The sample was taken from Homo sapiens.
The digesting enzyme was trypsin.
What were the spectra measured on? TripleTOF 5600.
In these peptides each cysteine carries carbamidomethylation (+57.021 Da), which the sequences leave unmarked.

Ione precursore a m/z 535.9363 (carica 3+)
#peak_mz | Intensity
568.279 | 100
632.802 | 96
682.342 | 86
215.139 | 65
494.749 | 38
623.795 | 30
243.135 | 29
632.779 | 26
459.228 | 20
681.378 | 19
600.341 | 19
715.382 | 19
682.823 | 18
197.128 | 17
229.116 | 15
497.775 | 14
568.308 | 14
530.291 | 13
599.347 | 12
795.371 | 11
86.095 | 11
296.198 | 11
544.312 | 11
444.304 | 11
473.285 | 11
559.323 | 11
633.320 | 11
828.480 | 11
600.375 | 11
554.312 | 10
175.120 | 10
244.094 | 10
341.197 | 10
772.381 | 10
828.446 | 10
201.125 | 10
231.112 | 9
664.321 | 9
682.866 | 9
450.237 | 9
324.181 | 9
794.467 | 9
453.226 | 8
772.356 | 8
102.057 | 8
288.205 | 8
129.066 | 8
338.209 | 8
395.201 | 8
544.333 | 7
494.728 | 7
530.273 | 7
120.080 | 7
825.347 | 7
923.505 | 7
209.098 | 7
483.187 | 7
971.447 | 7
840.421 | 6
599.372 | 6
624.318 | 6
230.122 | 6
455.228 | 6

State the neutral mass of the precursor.
From (m/z − 1.00728) × 3 we get 1604.787 Da.

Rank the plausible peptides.
ELVEFAQDDDRLR (90%)

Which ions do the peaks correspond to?
568.279  y(9)^2
632.802  y(10)^2
682.342  y(11)^2
215.139  a(2)
494.749  y(8)^2
623.795  y(10)-18^2
243.135  b(2)
459.228  y(7)^2
86.095  imm(L/I)
444.304  y(3)
559.323  y(4)
175.120  y(1)
244.094  QD internal
453.226  b(4)-18
772.356  y(6)-17
102.057  a(1)
288.205  y(2)
395.201  y(6)^2
120.080  imm(F)
971.447  y(8)-17
455.228  y(11)^3